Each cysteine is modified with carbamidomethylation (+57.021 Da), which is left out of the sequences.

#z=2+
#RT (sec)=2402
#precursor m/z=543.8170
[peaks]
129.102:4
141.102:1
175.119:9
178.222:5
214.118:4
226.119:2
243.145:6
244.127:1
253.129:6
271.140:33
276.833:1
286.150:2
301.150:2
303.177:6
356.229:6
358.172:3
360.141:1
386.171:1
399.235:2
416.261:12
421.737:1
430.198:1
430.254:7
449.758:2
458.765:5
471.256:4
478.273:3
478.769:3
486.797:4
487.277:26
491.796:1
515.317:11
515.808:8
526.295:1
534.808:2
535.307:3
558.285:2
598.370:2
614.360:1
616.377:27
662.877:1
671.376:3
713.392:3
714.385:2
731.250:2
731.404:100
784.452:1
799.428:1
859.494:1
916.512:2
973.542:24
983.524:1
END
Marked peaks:
175.119  y1+ +R
303.177  y2+ +Q
416.261  y3+ +L
616.377  y5+ +TV
731.404  y6+ +D
973.542  y7+ +K(gg)
487.277  y7++
356.229  b2+ +IK(gg)
471.256  b3+ +D
671.376  b5+ +TV
784.452  b6+ +L
286.150  y2-NH3+
399.235  y3-NH3+
598.370  y5-H2O+
713.392  y6-H2O+
714.385  y6-NH3+
478.273  y7-H2O++
534.808  precursor-H2O++
535.307  precursor-NH3++
358.172  internal-K(gg)D
558.285  internal-K(gg)DTV
Peptide: IK(gg)DTVLQR
Assignment confidence: 0.99
Also possible: nothing close
Modifications: a diglycine remnant of ubiquitin on K2
Precursor mass error: +0.1 ppm
Explained intensity: 66%
Bond coverage: 6 of 7
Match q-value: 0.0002
Source protein: Trifunctional purine biosynthetic protein adenosine-3 (GART, P22102)
Measured neutral mass: 1085.619 Da
Residues whose order the peaks leave open: T4-V5

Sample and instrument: Source organism: Homo sapiens. The sample: strain: HEK293T; material: cells; genotype: mysterin RING finger mutant (H4014N) overexpression; extract: K-ε-GG ubiquitin remnant peptide enrichment. The peptides result from digestion with trypsin. Instrument: Orbitrap Fusion Lumos (fragmentation by HCD).